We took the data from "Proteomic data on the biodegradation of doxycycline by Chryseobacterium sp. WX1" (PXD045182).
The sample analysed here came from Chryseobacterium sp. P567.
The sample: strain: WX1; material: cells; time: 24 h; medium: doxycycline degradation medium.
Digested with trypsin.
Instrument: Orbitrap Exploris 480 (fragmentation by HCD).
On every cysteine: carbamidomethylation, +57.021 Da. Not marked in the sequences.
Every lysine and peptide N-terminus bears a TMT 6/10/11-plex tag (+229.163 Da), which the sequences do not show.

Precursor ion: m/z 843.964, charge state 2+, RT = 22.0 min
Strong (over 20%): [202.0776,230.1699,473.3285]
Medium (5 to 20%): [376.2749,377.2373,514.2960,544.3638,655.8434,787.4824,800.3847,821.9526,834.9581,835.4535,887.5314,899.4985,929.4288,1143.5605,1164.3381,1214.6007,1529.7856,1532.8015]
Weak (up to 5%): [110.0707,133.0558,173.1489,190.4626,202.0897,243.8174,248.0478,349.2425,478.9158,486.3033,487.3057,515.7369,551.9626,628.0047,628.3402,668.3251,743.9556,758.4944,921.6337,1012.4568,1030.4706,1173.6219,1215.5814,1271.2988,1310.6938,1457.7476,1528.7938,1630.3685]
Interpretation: FHNGDETIAPK - high
Modifications: only the fixed ones
Elemental formula: C70[13C]8H121N17[15N]2O22
Calculated mass: 1685.9143 Da
Matched intensity: 52%
Backbone bonds with an ion: 9 of 10
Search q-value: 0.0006
Observed mass: 1685.913 Da
Interpreted peaks: 473.3285: y2; 230.1699: whole tag; 1214.6007: b9; 544.3638: y3; 800.3847: b5; 376.2749: y1; 514.2960: b2; 835.4535: precursor-NH3 2+; 887.5314: y6; 377.2373: b1; 655.8434: y10 2+; 929.4288: b6; 1143.5605: b8; 834.9581: precursor-H2O 2+; 1310.6938: y10; 628.3402: b3; 110.0707: immonium H; 1030.4706: b7; 349.2425: a1; 1173.6219: y9; 758.4944: y5; 486.3033: a2; 1012.4568: b7-H2O; 515.7369: b7 2+; 668.3251: b4-NH3